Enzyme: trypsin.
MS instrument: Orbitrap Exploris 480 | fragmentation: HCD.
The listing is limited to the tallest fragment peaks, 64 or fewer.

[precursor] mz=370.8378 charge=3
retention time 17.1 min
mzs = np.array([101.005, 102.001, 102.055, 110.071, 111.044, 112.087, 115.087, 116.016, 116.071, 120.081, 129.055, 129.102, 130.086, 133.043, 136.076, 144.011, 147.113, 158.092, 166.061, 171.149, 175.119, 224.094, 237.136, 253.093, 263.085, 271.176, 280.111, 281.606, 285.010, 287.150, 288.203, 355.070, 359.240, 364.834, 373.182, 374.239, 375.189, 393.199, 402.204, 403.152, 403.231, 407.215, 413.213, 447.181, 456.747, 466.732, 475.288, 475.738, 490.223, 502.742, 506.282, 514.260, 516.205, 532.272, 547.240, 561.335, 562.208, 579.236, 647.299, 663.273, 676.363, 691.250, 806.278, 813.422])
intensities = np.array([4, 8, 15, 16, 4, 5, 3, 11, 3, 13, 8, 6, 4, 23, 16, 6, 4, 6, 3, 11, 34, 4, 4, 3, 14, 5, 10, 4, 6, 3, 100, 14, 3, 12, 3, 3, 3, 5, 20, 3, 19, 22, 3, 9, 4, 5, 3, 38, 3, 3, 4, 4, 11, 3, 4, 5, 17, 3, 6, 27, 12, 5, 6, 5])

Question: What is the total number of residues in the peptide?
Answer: 8 amino acid residues.

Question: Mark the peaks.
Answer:
288.203 y2
475.738 y7^2
175.119 y1
133.043 a1
402.204 y6^2
403.231 y3
562.208 b4-NH3
102.055 immonium E
120.081 immonium F
364.834 p-H2O^3
516.205 internal RDED
280.111 a2
447.181 b3-NH3
158.092 y1-NH3
806.278 b6-NH3
647.299 y5
466.732 y7-H2O^2
112.087 immonium R-NH3
393.199 y6-H2O^2
271.176 y2-NH3
691.250 b5-NH3
224.094 b3-NH3^2
514.260 y4-H2O
281.606 b4-NH3^2
403.152 b6-H2O^2
532.272 y4
579.236 b4

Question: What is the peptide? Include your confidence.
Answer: C[+57.0215]FRDEDLR, firm